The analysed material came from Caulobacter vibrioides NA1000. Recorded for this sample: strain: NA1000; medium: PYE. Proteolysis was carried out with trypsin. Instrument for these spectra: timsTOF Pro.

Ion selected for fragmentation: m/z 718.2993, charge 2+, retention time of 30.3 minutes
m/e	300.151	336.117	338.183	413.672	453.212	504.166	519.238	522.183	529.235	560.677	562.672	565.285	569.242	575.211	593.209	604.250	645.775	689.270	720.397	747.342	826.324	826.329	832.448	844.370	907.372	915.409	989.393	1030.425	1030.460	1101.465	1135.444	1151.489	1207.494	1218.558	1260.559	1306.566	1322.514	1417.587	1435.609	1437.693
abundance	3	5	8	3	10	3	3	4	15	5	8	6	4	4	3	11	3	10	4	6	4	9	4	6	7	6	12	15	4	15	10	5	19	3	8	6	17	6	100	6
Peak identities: 300.151 b3+ | 413.672 y6++ | 529.235 y4+ | 604.250 y9++ | 689.270 y5+ | 747.342 b6+ | 826.329 y6+ | 907.372 b7+ | 989.393 y7+ | 1151.489 b9+ | 1207.494 y9+ | 1322.514 y10+ | 1435.609 prec+
Candidates:
  IDAFYHC(+57.02)PFHE	fairly high
Chemical formula: C67H86N16O18S; Mass error: -13.0 ppm; Intensity explained: 57%; Bonds covered: 8 of 10; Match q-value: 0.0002; Protein's organism: Caulobacter vibrioides